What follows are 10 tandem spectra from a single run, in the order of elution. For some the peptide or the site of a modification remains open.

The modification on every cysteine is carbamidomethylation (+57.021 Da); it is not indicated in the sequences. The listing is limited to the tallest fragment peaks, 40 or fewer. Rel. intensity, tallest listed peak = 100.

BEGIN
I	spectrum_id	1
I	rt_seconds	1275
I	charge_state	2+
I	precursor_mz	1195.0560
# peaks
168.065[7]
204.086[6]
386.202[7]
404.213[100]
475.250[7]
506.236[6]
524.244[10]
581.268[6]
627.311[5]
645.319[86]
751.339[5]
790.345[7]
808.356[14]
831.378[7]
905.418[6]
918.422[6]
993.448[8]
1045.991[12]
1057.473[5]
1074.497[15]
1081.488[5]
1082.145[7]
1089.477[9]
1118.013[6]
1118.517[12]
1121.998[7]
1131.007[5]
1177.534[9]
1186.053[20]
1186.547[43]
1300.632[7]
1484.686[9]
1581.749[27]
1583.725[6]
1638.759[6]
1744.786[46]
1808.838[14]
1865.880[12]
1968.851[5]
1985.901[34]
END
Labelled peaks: 404.213: y4, 475.250: y5, 645.319: y7, 831.378: y9, 918.422: y10, 1089.477: y12, 1484.686: y16, 1581.749: y17, 1638.759: y18, 1808.838: y20, 1045.991: y23++, 1074.497: y24++, 1118.013: y25++, 524.244: b6, 581.268: b7, 751.339: b9, 808.356: b10, 905.418: b11, 1300.632: b15, 1744.786: b20, 1985.901: b23, 993.448: b23++, 1121.998: b26++, 386.202: y4-H2O, 627.311: y7-H2O, 506.236: b6-H2O, 790.345: b10-H2O, 1057.473: b13-H2O, 1968.851: b23-NH3, 1186.053: precursor-H2O++, 1186.547: precursor-NH3++, 1118.517: y25++ M+1
Match: GPSGPQGP[Oxidation]GGPP[Oxidation]GPKGNSGEP[Oxidation]GAP[Oxidation]GSK [leaning]

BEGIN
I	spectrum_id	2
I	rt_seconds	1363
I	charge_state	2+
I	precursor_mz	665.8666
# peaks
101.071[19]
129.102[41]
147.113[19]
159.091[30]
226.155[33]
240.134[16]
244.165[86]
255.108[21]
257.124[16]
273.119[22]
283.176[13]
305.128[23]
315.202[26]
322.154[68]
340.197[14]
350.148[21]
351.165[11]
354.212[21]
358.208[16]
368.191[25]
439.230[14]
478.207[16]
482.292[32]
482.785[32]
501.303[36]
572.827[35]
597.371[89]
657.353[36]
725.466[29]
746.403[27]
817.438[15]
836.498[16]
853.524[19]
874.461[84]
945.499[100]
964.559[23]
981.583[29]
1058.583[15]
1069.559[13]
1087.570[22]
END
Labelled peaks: 147.113: y1, 244.165: y2, 315.202: y3, 597.371: y6, 725.466: y7, 853.524: y8, 981.583: y9, 572.827: y10++, 350.148: b2, 478.207: b3, 1087.570: b9, 129.102: y1-H2O, 226.155: y2-H2O, 836.498: y8-NH3, 964.559: y9-NH3, 482.785: y9-NH3++, 1069.559: b9-H2O, 322.154: a2, 657.353: precursor-NH3++, 257.124: int(QQ), 283.176: int(KPG), 354.212: int(QKP), 101.071: imm Q, 159.091: imm W
Match: WYQQKPGKAPK [confident]
Error: -0.5 ppm | Order not fixed by the main ion series: P6-K8

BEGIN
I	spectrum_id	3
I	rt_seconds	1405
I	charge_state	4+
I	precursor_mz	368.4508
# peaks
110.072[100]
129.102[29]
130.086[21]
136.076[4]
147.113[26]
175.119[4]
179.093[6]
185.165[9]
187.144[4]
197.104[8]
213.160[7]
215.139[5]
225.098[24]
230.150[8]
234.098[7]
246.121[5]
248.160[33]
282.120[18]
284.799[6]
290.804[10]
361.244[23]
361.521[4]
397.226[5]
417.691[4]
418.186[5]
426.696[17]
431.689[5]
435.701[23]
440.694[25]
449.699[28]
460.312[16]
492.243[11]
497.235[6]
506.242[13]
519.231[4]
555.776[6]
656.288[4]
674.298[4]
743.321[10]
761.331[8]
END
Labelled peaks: 147.113: y1, 248.160: y2, 361.244: y3, 460.312: y4, 397.226: y11+++, 225.098: b2, 282.120: b3, 674.298: b7, 761.331: b8, 449.699: b9++, 506.242: b10++, 555.776: b11++, 129.102: y1-H2O, 130.086: y1-NH3, 230.150: y2-H2O, 418.186: b5-H2O, 519.231: b6-H2O, 656.288: b7-H2O, 743.321: b8-H2O, 440.694: b9-H2O++, 497.235: b10-H2O++, 197.104: a2, 185.165: int(LV-CO), 187.144: int(LT-CO), 213.160: int(LV), 215.139: int(LT), 110.072: imm H
Match: HSGPGTHSHLVLTK [confident]
Error: +0.1 ppm | Order not fixed by the main ion series: H1-S2, P4-H7

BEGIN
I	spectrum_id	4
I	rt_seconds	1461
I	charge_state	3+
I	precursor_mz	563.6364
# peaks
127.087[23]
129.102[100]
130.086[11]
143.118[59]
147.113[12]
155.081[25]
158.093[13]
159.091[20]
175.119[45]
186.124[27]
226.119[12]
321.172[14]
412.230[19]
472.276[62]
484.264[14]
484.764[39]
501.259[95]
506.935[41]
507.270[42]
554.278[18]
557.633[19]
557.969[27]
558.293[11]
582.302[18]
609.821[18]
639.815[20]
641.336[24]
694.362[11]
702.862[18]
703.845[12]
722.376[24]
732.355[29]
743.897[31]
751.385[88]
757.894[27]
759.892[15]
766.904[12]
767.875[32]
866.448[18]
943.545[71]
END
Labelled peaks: 175.119: y1, 641.336: y7, 321.172: y7++, 866.448: y10, 759.892: y16++, 506.935: y16+++, 412.230: b8++, 609.821: b13++, 722.376: b16++, 757.894: b17++, 158.093: y1-NH3, 702.862: y15-NH3++, 751.385: y16-NH3++, 143.118: a2, 557.633: precursor-H2O+++, 226.119: int(PGA), 507.270: y16+++ M+1, 557.969: precursor-H2O+++ M+1
Match: GLPGERGRPGAP[Oxidation]GPAGAR [tentative]

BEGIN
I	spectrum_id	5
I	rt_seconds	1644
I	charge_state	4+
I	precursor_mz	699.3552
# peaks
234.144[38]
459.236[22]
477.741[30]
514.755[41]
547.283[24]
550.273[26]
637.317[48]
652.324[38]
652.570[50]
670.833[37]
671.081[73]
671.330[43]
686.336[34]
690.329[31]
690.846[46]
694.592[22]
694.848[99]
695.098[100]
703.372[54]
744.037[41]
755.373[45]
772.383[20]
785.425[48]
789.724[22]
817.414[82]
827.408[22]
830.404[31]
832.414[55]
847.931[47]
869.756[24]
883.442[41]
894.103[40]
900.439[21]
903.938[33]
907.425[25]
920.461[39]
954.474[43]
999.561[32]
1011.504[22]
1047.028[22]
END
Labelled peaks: 234.144: y2, 547.283: y5, 703.372: y7, 817.414: y8, 954.474: y9, 477.741: y9++, 690.846: y13++, 755.373: y14++, 847.931: y16++, 883.442: y17++, 1011.504: y20++, 1047.028: y21++, 744.037: y22+++, 789.724: y23+++, 832.414: y25+++, 894.103: y27+++, 670.833: y27++++, 772.383: b8, 900.439: b10, 514.755: b11++, 550.273: b12++, 920.461: b19++, 830.404: b25+++, 694.592: precursor-H2O++++, 694.848: precursor-NH3++++, 671.081: y27++++ M+1, 671.330: y27++++ M+2, 695.098: precursor-NH3++++ M+1
Match: LGQGAHHAAGQAGKELQNAHNGVNQASK picked at isotope +1 [confident]
Order not fixed by the main ion series: G2-Q3, G4-A5, A9-G10, G13-K14, L16-A19, G22-V23, N24-Q25, S27-K28

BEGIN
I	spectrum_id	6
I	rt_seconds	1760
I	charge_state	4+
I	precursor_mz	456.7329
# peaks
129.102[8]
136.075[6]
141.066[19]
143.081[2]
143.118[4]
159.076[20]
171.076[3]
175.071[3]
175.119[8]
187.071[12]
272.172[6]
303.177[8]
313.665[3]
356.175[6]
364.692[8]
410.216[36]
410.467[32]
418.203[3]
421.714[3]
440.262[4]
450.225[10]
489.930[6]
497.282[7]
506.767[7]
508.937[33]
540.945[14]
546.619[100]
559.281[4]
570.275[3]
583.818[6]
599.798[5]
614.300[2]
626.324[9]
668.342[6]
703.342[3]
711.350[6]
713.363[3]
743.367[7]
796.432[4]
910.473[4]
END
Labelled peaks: 175.119: y1, 303.177: y3, 418.203: y4, 364.692: y7++, 421.714: y8++, 450.225: y9++, 506.767: y10++, 599.798: y12++, 489.930: y14+++, 508.937: y15+++, 546.619: y16+++, 410.216: y16++++, 187.071: b2, 626.324: b6, 313.665: b6++, 614.300: y6-NH3, 711.350: y7-NH3, 159.076: a2, 143.081: int(P[Oxidation]G-CO), 171.076: int(P[Oxidation]G), 440.262: int(P[Oxidation]GLR), 497.282: int(P[Oxidation]GLRG), 410.467: y16++++ M+1
Match: GEP[Oxidation]GLRGEIGNPGRDGAR [fairly confident]
Error: -0.5 ppm | Order not fixed by the main ion series: G1-E2, L5-R6, G7-E8, P12-R14, G16-A17

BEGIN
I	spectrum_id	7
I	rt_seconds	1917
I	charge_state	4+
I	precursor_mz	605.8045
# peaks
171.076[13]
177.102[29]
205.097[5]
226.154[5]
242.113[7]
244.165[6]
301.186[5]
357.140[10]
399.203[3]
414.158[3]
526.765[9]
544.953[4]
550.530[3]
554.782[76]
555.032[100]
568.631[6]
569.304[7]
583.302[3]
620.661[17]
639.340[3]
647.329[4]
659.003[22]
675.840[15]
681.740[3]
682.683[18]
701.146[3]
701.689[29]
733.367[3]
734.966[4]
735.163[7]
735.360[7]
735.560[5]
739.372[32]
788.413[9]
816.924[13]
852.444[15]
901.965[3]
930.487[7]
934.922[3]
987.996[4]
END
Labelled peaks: 244.165: y2, 301.186: y3, 639.340: y7, 647.329: y14++, 675.840: y15++, 788.413: y17++, 816.924: y18++, 544.953: y18+++, 852.444: y19++, 568.631: y19+++, 930.487: y21++, 620.661: y21+++, 987.996: y22++, 659.003: y22+++, 682.683: y23+++, 701.689: y24+++, 739.372: y25+++, 554.782: y25++++, 205.097: b2, 226.154: y2-H2O, 526.765: b12-H2O++, 177.102: a2, 171.076: int(P[Oxidation]G), 242.113: int(P[Oxidation]GA), 357.140: int(P[Oxidation]GAD), 414.158: int(P[Oxidation]GADG), 555.032: y25++++ M+1
Match: GFP[Oxidation]GADGVAGPKGPAGERGSP[Oxidation]GPAGPK [leaning]

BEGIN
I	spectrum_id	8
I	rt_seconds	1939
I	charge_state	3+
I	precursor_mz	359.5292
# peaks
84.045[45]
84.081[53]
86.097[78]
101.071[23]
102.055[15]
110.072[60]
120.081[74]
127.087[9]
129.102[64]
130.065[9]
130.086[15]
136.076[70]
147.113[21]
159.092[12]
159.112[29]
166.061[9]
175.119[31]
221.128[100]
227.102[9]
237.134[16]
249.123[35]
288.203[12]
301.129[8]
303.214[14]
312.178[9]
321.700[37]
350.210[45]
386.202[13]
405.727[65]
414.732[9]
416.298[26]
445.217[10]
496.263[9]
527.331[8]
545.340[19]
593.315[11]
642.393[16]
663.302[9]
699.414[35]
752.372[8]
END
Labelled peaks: 147.113: y1, 303.214: y2, 416.298: y3, 545.340: y4, 642.393: y5, 321.700: y5++, 699.414: y6, 350.210: y6++, 414.732: y7++, 249.123: b2, 129.102: y1-H2O, 130.086: y1-NH3, 527.331: y4-H2O, 405.727: y7-H2O++, 221.128: a2, 227.102: int(PE), 84.045: imm E-H2O, 84.081: imm K-NH3, 86.097: imm L/I, 102.055: imm E, 120.081: imm F
Match: TFEGPEIRK [confident]
Error: -0.4 ppm | Order not fixed by the main ion series: T1-F2

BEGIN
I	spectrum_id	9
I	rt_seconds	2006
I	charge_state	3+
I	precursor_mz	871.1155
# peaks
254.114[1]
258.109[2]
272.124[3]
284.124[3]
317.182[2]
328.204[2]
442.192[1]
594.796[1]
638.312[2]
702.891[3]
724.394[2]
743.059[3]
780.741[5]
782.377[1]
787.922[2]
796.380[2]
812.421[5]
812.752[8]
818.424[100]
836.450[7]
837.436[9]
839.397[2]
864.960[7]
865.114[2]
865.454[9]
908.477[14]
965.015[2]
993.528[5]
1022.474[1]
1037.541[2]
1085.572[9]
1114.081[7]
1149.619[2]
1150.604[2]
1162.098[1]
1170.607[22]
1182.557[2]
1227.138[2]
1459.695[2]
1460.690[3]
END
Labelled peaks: 328.204: y6++, 702.891: y14++, 787.922: y16++, 836.450: y17++, 864.960: y18++, 908.477: y19++, 965.015: y20++, 993.528: y21++, 1085.572: y23++, 1114.081: y24++, 1170.607: y25++, 780.741: y25+++, 1227.138: y26++, 818.424: y26+++, 837.436: y27+++, 272.124: b3, 442.192: b5, 796.380: b9, 1162.098: y25-NH3++, 254.114: b3-H2O, 865.114: precursor-H2O+++, 284.124: int(GP[Oxidation]P[Oxidation]), 865.454: y18++ M+1
Match: TGP[Oxidation]P[Oxidation]GPSGISGPP[Oxidation]GPP[Oxidation]GPAGKEGLRGPR [doubtful]

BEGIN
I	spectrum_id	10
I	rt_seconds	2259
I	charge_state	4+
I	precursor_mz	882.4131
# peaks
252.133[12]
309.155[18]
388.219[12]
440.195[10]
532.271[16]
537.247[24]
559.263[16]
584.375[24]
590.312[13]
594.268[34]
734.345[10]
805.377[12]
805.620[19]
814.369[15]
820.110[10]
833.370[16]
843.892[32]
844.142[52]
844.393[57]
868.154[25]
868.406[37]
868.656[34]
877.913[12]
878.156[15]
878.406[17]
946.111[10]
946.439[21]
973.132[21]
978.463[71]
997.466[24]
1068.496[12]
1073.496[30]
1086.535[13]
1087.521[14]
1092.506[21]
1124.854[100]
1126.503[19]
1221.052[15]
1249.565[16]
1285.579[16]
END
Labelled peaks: 388.219: y4, 532.271: y6, 559.263: y12++, 1221.052: y26++, 814.369: y26+++, 1249.565: y27++, 833.370: y27+++, 946.111: y31+++, 978.463: y32+++, 997.466: y33+++, 1073.496: y35+++, 1092.506: y36+++, 1124.854: y37+++, 843.892: y37++++, 868.154: y38++++, 252.133: b3, 309.155: b4, 537.247: b6, 594.268: b7, 1086.535: b13, 1068.496: b24-NH3++, 877.913: precursor-H2O++++, 878.156: precursor-NH3++++, 440.195: int(PGPMG), 844.142: y37++++ M+1, 844.393: y37++++ M+2, 868.406: y38++++ M+1, 868.656: y38++++ M+2, 878.406: precursor-NH3++++ M+1, 946.439: y31+++ M+1
Match: GPPGPMGPPGLAGPP[Oxidation]GESGREGAP[Oxidation]GAEGSP[Oxidation]GRDGSP[Oxidation]GAK [doubtful]

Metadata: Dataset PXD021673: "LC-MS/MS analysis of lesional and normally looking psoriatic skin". Material from Homo sapiens was analysed. Digestion protease: trypsin. Fragmentation was carried out by HCD, with Q Exactive as the instrument.